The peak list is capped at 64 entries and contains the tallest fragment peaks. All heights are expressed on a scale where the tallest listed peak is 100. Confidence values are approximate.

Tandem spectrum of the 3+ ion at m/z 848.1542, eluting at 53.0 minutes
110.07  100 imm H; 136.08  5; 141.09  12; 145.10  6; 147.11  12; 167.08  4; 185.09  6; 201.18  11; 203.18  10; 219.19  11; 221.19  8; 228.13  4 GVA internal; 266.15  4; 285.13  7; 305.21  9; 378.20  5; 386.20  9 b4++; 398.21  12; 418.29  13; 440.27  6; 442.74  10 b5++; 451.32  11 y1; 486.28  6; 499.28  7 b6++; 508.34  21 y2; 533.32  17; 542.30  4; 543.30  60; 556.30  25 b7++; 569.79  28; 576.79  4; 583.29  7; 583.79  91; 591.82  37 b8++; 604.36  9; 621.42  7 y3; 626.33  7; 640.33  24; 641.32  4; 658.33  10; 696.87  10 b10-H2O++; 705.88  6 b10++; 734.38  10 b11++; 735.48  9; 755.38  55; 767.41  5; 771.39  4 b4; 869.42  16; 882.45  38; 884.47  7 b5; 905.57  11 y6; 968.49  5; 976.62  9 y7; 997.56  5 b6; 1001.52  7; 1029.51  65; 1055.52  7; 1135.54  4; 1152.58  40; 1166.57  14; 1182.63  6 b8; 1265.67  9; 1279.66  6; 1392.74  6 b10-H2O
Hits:
- (+304.21)-AHEEIINAIDGVAGLNIGK(+304.21) (almost certain, 99%)
Formula: C98[13C]14H188N30[15N]2O34
Calculated monoisotopic mass: 2541.4376 Da
Intensity explained: 31%
Bonds covered: 12 of 18
Protein's organism: Penaeus vannamei
Residues the ladder does not order: A1-E4, I9-D10, G14-N16

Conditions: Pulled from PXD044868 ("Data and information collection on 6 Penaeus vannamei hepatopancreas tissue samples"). Sample species: Penaeus vannamei. Recorded for this sample: material: hepatopancreas; treatment: white spot syndrome virus infection; time: 12 h post infection. Enzymatic digestion was performed using trypsin. Spectra were acquired on Q Exactive HF.